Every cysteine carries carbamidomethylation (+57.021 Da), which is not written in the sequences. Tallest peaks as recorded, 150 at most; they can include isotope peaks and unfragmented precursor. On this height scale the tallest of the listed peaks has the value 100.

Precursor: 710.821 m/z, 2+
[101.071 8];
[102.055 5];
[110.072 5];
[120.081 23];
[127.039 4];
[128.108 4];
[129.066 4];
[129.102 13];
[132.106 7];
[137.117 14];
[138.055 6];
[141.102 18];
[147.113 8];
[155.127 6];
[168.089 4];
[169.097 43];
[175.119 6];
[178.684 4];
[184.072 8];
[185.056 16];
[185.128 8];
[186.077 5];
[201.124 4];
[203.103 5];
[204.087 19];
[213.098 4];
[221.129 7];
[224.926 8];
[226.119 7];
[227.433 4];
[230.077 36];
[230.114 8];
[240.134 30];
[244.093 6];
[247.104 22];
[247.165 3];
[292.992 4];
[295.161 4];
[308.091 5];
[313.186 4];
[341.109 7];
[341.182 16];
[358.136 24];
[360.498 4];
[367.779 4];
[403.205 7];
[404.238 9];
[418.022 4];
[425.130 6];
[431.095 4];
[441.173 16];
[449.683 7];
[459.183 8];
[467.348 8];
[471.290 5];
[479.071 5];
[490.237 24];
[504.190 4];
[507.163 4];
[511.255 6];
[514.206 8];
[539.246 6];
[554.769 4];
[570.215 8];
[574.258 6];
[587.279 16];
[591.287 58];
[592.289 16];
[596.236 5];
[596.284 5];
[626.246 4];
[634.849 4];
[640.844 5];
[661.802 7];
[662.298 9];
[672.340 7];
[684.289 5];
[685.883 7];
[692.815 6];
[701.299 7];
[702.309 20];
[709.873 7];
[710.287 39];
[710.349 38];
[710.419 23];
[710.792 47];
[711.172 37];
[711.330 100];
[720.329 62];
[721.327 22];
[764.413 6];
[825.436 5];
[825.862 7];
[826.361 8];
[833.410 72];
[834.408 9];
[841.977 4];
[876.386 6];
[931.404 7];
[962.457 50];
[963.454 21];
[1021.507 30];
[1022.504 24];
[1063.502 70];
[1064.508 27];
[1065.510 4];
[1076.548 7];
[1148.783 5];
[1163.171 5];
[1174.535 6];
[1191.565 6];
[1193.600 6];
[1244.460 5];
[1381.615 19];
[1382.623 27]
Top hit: N(+0.98)NQTELETSNNR (confidence 65%); NN(+0.98)QTELETSNNR (confidence 30%)
Positional isomers that this scan does not fully resolve.
Organism: Homo sapiens
Precursor neutral mass: 1419.627 Da
Peak identities under the best match: 175.12 y1, 403.21 y3, 490.24 y4, 591.29 y5, 720.33 y6, 833.41 y7, 962.46 y8, 1063.50 y9, 1191.57 y10, 596.28 y10++, 230.08 b2, 358.14 b3, 459.18 b4, 931.40 b8, 574.26 y5-NH3, 1174.54 y10-NH3, 587.28 y10-H2O++, 341.11 b3-NH3, 441.17 b4-H2O, 570.22 b5-H2O, 684.29 b6-NH3, 702.31 parent-NH3++, 230.11 QT internal, 101.07 imm Q, 102.06 imm E, 592.29 y5 isotope, 721.33 y6 isotope, 834.41 y7 isotope, 963.45 y8 isotope, 1064.51 y9 isotope, 1065.51 y9 2nd isotope

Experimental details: Species sampled: Homo sapiens. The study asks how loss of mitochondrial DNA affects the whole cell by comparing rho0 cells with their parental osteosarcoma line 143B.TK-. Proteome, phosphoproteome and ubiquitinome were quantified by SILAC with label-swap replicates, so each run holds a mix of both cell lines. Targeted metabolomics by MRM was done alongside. Experimental condition: material: cells; strain: 143B.TK- and its rho0 derivative (mixed); method: SILAC labelling, Q Exactive; silac mix: rho0 cells versus parental 143B.TK- cells. For digestion, trypsin was used. Which fragmentation method? HCD.